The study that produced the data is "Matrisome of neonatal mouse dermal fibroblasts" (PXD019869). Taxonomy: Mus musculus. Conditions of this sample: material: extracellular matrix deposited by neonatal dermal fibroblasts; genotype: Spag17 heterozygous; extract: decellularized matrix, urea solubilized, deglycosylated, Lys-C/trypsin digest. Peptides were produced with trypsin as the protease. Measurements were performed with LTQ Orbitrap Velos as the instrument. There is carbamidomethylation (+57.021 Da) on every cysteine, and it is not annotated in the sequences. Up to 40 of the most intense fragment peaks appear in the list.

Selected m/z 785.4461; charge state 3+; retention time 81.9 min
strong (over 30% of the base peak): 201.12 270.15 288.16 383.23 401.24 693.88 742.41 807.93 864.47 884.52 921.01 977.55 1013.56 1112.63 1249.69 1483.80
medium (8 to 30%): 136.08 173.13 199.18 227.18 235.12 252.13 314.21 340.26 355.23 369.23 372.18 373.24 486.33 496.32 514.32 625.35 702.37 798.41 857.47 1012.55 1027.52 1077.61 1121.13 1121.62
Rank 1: LSSLIILMPHHVEPLERLEK
Posterior probability: 99%
PTMs: none; Molecular formula: C107H180N28O29S; Mass error: -1.1 ppm; Explained intensity: 91%; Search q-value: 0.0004; From protein: Serpin H1 (Serpinh1, P19324); Residues: 263-282; Species: Mus musculus
Assignments:
173.13: a2
199.18: int. LI-CO
201.12: b2
227.18: int. LI
235.12: int. PH
270.15: b3-H2O
288.16: b3
314.21: int. SLI
340.26: int. LII
372.18: int. PHH
373.24: a4
383.23: b4-H2O
401.24: b4
486.33: a5
496.32: b5-H2O
514.32: b5
625.35: y10^2
693.88: y11^2
742.41: y12^2
807.93: y13^2
864.47: y14^2
884.52: y7
921.01: y15^2
977.55: y16^2
1013.56: y8
1077.61: y18^2
1112.63: y9
1121.13: y19^2
1121.62: y19^2 iso1
1249.69: y10
1483.80: y12